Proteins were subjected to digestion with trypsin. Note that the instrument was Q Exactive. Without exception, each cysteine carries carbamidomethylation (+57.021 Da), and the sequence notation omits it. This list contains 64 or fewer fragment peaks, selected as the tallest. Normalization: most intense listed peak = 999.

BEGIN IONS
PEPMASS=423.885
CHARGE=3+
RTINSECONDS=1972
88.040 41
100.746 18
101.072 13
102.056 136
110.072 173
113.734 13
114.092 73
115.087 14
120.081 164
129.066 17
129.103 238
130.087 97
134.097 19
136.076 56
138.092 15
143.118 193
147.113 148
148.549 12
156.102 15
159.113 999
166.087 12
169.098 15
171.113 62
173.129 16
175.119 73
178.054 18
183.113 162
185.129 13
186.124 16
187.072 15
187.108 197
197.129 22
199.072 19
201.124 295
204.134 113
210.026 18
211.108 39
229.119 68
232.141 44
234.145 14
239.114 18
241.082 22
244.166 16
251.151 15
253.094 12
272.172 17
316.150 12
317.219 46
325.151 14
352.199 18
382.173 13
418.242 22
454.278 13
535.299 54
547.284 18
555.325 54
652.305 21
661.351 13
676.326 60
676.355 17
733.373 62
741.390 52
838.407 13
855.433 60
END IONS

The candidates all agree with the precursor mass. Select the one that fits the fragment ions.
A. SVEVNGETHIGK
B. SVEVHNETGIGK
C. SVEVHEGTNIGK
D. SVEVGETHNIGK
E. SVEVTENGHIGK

Answer: A (SVEVNGETHIGK). Matching the b and y ions to the spectrum gives 10 for A, 7 for B, 7 for C, 7 for D and 8 for E.

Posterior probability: 0.99
Matched peaks: imm E at 102.056, imm H at 110.072, y1-H2O at 129.103, y1-NH3 at 130.087, IG-CO internal at 143.118, y1 at 147.113, y3++ at 159.113, b2-H2O at 169.098, IG internal at 171.113, y2-H2O at 186.124, GE internal at 187.072, b2 at 187.108, VE-CO internal at 201.124, y2 at 204.134, VE-H2O internal at 211.108, VE internal at 229.119, TH internal at 239.114, HI internal at 251.151, b3 at 316.150, y3 at 317.219, THI internal at 352.199, y4 at 454.278, y5 at 555.325, y7 at 741.390, y8-NH3 at 838.407, y8 at 855.433